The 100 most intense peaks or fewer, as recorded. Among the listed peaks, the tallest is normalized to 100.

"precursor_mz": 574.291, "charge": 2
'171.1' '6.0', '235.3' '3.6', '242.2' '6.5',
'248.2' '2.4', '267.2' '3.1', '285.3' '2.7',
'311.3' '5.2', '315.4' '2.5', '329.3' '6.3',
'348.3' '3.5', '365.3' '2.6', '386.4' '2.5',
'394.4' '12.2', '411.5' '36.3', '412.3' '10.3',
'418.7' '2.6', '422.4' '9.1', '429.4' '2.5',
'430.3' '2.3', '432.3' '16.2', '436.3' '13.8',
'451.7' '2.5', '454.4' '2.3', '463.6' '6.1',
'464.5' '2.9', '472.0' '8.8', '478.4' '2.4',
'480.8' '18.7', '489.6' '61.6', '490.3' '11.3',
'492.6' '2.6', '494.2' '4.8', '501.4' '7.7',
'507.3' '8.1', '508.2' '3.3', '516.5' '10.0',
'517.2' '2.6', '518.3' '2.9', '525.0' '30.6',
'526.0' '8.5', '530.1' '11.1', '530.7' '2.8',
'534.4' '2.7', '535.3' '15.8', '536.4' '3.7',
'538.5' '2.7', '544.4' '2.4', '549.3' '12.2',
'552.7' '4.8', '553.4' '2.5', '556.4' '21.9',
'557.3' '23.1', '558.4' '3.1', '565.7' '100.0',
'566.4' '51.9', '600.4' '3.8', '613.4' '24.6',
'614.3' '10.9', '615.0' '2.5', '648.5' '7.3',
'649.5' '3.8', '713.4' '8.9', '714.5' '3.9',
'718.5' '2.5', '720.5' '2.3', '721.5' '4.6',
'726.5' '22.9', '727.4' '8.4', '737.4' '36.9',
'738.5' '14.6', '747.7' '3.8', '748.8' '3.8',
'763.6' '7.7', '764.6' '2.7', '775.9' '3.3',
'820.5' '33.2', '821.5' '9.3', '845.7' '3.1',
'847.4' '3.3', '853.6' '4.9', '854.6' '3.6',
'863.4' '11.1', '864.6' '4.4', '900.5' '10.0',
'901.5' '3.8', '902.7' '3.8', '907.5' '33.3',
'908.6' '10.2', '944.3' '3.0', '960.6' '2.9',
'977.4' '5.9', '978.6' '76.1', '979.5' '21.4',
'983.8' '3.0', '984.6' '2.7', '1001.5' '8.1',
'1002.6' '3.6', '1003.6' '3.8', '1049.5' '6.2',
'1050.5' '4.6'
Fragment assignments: y2 +TK = 248.2; y3 +Y = 411.5; y5 +SD = 613.4; y6 +L = 726.5; y7 +H = 863.4; y7++ = 432.3; y8 +N = 977.4; y8++ = 489.6; y9++ +A = 525.0; b2 +VA = 171.1; b3 +N = 285.3; b4 +H = 422.4; b5 +L = 535.3; b7 +SD = 737.4; b8 +Y = 900.5; b9 +T = 1001.5; b3-H2O = 267.2; b5-NH3 = 518.3; prec-H2O++ = 565.7; y3 M+1 = 412.3; b5 M+1 = 536.4; y5 M+1 = 614.3; y6 M+1 = 727.4; b7 M+1 = 738.5; y7 M+1 = 864.6; b8 M+1 = 901.5; b9 M+1 = 1002.6
Best match: VANHLSDYTK
Estimated confidence: confident
Other candidates: n/a
Modified residues: none | Monoisotopic mass: 1146.5669 Da | Matched intensity: 44% | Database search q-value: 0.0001 | Observed mass: 1146.567 Da

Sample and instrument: Species listed for the study: Bathymodiolus thermophilus and Bathymodiolus azoricus. Peptides were generated by digestion with trypsin. Low-resolution MS/MS; allow 0.5 m/z on fragment masses.